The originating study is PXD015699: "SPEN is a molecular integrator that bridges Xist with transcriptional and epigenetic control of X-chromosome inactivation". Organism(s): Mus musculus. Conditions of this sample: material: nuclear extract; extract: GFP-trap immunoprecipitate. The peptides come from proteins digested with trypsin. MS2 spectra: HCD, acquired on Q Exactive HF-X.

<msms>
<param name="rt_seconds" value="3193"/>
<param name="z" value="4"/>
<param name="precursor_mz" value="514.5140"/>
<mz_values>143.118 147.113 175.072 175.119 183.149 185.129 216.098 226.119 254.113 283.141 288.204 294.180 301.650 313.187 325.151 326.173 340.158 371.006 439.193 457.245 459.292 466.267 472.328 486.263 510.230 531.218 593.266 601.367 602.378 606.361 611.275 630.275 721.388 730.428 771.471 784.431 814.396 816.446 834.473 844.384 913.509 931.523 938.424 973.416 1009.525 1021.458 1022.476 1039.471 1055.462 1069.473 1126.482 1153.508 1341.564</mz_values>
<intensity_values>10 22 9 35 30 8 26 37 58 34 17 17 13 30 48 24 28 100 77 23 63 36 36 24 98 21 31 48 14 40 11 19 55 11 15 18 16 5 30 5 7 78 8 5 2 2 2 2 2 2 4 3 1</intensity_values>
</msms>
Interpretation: SQAVQEHASTNMGLEAIIR, probability 90%
Formula: C85H143N27O30S | Error: +2.6 ppm | Bonds covered: 10 of 18 | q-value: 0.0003 | Protein: Nuclear receptor corepressor 2 (Ncor2, Q9WU42) | Organism: Mus musculus | Order not shown by the fragments: S1-Q2, A3-S9, A16-I17
Annotation:
m/z 175.119: y1
m/z 288.204: y2
m/z 472.328: y4
m/z 601.367: y5
m/z 771.471: y7
m/z 216.098: b2
m/z 938.424: b9
m/z 1039.471: b10
m/z 1153.508: b11
m/z 1341.564: b13
m/z 1021.458: b10-H2O
Likely interfering peptide: TYHEVVDEIYFK, charge 3, m/z 514.92; its peaks: y1 147.113, y2 294.180, y3 457.245, b4 531.218, y6 814.396, b7 844.384